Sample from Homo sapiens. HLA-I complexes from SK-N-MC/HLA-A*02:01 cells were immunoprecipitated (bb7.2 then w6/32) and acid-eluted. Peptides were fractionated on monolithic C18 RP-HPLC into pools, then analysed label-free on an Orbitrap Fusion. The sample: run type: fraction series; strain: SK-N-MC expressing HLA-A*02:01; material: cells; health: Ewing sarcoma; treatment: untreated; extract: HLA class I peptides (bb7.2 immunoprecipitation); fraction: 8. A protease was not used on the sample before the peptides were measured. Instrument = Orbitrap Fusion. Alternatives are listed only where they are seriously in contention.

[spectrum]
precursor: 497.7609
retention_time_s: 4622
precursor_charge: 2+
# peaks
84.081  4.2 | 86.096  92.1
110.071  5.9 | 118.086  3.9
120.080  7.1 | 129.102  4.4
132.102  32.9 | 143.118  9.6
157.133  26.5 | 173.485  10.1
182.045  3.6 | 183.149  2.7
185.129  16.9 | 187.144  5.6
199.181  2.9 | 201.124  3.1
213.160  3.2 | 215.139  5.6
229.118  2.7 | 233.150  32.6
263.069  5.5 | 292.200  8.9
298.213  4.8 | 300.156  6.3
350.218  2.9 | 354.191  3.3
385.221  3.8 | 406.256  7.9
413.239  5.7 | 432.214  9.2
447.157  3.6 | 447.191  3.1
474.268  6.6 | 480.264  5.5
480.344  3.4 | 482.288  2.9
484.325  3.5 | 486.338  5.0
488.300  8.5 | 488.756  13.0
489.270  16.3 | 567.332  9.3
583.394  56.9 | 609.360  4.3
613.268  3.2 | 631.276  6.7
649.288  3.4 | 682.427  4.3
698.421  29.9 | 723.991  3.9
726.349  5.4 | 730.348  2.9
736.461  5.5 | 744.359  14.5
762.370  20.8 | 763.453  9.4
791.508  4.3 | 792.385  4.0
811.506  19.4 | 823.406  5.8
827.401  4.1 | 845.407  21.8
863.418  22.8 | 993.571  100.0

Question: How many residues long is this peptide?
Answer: Length: 9 residues.

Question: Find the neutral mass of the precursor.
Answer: It is 993.507 Da, since (m/z − 1.00728) × 2 gives that value.

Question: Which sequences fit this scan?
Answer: ALDM[Oxidation]TTLTI, 99%

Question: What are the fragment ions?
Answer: 86.10 = imm(L/I) | 132.10 = y1 | 233.15 = y2 | 157.13 = a2 | 863.42 = b8 | 845.41 = b8-H2O | 762.37 = b7 | 185.13 = b2 | 744.36 = b7-H2O | 488.76 = parent-H2O²⁺ | 631.28 = b6-H2O | 300.16 = b3 | 215.14 = y2-H2O | 263.07 = internal-DM[Oxidation] | 792.39 = y7-H2O | 649.29 = b6 | 201.12 = internal-LD-CO | 447.19 = b4 | 229.12 = internal-LD

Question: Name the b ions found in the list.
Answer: b2, b3, b4, b6, b7 and b8.

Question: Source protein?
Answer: 26S proteasome regulatory subunit 10B (PSMC6, P62333), residues 99 to 107.

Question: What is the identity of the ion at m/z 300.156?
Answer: Peak m/z 300.156 -> b3: the first 3 residues (ALD), charge 1+.